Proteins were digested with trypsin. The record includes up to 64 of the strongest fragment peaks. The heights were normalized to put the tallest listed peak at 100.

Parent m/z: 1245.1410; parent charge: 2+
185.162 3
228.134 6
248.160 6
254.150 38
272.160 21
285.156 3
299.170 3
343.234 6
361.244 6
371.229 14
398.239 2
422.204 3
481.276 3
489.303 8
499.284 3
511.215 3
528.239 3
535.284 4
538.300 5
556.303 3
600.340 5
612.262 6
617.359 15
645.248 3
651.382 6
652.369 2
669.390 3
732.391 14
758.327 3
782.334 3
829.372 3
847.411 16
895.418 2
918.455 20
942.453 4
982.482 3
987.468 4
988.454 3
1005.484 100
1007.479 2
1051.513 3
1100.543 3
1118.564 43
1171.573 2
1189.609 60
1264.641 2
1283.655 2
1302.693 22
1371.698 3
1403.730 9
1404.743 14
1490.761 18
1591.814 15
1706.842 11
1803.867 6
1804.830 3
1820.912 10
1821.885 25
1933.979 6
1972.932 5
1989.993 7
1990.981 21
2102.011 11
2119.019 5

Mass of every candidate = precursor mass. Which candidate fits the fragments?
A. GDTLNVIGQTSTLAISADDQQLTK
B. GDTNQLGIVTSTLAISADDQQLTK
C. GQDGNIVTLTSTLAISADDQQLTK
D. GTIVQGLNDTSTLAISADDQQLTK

The answer is D.

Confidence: 99%
Fragment matches:
248.160 → y2
361.244 → y3
489.303 → y4
617.359 → y5
732.391 → y6
847.411 → y7
918.455 → y8
1005.484 → y9
1118.564 → y10
1189.609 → y11
1302.693 → y12
1403.730 → y13
1490.761 → y14
1591.814 → y15
1706.842 → y16
1820.912 → y17
1933.979 → y18
1990.981 → y19
2119.019 → y20
272.160 → b3
371.229 → b4
499.284 → b5
556.303 → b6
669.390 → b7
1371.698 → b14
343.234 → y3-H2O
600.340 → y5-NH3
987.468 → y9-H2O
988.454 → y9-NH3
1100.543 → y10-H2O
1171.573 → y11-H2O
1803.867 → y17-NH3
2102.011 → y20-NH3
1051.513 → y20-NH3 2+
254.150 → b3-H2O
481.276 → b5-H2O
538.300 → b6-H2O
651.382 → b7-H2O
652.369 → b7-NH3
982.482 → b10-NH3
1283.655 → b13-NH3
228.134 → int(VQ)
285.156 → int(VQG)
299.170 → int(QGL)
398.239 → int(IVQG)
1404.743 → y13 isotope